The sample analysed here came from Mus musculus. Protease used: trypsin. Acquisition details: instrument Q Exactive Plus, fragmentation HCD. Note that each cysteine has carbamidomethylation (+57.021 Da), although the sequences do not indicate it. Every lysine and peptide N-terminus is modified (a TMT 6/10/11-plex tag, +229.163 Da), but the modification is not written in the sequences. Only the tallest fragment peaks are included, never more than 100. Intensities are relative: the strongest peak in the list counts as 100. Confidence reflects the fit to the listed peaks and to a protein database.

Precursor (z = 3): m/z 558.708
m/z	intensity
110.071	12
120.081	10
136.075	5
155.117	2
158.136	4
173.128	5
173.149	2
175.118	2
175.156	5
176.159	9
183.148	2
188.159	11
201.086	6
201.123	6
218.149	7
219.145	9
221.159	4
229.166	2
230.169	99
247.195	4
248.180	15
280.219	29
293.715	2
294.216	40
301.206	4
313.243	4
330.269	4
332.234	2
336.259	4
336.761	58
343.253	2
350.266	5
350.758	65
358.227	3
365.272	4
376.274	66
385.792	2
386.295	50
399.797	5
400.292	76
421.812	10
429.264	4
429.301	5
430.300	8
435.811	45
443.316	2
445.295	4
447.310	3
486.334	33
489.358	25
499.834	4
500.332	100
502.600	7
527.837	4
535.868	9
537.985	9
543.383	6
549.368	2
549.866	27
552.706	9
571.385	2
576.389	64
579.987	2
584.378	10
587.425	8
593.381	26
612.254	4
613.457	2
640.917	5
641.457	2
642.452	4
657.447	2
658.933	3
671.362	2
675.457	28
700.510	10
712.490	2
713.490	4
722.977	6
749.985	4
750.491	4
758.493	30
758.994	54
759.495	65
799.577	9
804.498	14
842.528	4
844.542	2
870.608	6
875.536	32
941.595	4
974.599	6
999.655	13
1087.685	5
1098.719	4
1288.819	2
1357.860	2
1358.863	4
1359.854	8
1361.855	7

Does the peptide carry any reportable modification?
No, there is none to report.

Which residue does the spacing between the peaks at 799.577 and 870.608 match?
The spacing comes out at 71.031. That corresponds to alanine (A), residue mass 71.037.

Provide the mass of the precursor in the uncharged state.
From (m/z − 1.00728) × 3 we get 1673.102 Da.

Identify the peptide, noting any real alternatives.
KLVAEVSLK
How sure: high, 99%

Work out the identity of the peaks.
internal SL-28: 173.128
internal AE: 201.086
internal SL: 201.123
whole tag: 230.169
b1^2: 294.216
b2^2: 350.758
y1: 376.274
b3^2: 400.292
y6-18^2: 429.264
b4^2: 435.811
y2: 489.358
b5^2: 500.332
b6^2: 549.866
p-18^3: 552.706
y3: 576.389
b7-18^2: 584.378
b1: 587.425
b7^2: 593.381
b8-18^2: 640.917
y4-18: 657.447
y4: 675.457
b2: 700.510
b3: 799.577
y5: 804.498
b4: 870.608
y6: 875.536
y7: 974.599
b5: 999.655
y8: 1087.685
b6: 1098.719

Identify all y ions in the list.
y1, y2, y3, y4, y5, y6, y7 and y8.